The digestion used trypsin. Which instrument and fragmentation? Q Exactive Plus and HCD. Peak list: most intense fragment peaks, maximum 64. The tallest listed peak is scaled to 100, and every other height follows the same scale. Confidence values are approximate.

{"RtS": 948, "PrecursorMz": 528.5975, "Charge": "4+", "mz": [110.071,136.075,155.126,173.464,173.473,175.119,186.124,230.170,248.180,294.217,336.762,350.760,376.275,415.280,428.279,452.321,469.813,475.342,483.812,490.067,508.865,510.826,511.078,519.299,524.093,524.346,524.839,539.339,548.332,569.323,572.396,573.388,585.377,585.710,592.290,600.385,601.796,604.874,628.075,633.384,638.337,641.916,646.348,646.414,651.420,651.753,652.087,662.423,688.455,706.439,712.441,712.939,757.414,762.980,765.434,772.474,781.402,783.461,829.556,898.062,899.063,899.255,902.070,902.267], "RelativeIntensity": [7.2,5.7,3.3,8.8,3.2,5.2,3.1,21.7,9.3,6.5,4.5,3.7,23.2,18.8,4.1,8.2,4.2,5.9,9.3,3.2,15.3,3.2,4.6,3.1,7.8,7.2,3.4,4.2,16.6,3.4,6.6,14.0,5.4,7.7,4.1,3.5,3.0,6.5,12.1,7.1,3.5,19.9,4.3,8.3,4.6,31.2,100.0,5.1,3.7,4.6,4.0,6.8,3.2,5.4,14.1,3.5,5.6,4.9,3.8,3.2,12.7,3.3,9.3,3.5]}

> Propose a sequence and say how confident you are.
(tmt)-K(tmt)LEHELGIK(tmt)K(tmt) (prob. 0.99)

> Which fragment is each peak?
110.071	Imm-H
230.170	cleaved tag
294.217	b1^2
350.760	b2^2
376.275	y1
415.280	b3^2
428.279	y7^3
452.321	y4^2
483.812	b4^2
508.865	y5^2
524.093	precursor-18^4
524.346	precursor-17^4
548.332	b5^2
573.388	y6^2
604.874	b6^2
633.384	b7^2
641.916	y7^2
706.439	y8^2
762.980	y9^2
829.556	b3

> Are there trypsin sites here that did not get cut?
2 altogether: after K1 and K9.